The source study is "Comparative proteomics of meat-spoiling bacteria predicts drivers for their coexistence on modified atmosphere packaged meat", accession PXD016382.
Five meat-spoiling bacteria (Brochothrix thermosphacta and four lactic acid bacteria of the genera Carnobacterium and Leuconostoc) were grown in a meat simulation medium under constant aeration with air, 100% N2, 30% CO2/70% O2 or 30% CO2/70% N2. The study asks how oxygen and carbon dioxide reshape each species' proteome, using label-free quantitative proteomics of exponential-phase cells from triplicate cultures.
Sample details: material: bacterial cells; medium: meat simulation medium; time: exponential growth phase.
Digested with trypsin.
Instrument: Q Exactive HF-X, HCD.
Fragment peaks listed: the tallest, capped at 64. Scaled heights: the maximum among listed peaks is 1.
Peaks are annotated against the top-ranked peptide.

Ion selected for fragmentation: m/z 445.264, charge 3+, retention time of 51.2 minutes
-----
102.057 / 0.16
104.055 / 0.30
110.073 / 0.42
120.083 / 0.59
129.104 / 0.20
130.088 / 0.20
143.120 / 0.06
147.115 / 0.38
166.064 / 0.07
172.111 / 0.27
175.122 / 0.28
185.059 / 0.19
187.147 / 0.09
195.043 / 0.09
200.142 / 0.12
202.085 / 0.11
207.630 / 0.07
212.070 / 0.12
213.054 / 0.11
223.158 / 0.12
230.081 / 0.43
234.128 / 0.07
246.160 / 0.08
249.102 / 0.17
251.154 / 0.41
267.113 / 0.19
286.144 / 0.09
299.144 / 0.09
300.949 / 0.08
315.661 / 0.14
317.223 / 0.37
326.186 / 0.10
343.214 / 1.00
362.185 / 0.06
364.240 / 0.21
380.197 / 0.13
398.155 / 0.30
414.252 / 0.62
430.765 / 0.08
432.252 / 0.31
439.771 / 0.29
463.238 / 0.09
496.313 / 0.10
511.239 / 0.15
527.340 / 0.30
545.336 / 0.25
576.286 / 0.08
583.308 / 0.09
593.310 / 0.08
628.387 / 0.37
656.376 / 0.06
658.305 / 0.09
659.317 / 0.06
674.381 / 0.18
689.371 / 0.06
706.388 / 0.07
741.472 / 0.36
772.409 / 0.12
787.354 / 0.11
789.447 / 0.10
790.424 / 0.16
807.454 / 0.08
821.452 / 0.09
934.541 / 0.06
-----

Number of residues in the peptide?
12 residues.

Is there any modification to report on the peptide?
Modifications to report: none.

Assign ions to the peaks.
110.07: H immonium, 172.11: y3++, 175.12: y1, 202.09: a2, 207.63: y4++, 212.07: b2-H2O, 213.05: b2-NH3, 223.16: int LH-CO, 230.08: b2, 246.16: y2, 251.15: int LH, 326.19: y3-NH3, 343.21: y3, 364.24: int ILH, 414.25: y4, 430.77: y8-H2O++, 439.77: y8++, 496.31: y9++, 527.34: y5, 576.29: b5-NH3, 593.31: b5, 628.39: y6, 689.37: b6-NH3, 741.47: y7, 790.42: b7-NH3, 807.45: b7

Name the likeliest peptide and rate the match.
DNILHLTIAPAR
ID confidence: near certain, 99%

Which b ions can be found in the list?
b2, b5 and b7.

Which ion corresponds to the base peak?
m/z 343.214 is identified as y3, representing the last 3 residues (PAR), charge 1+.

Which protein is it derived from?
N5-carboxyaminoimidazole ribonucleotide synthase (purK, A0A1D2K8D7, Brochothrix thermosphacta), residues 215 to 226.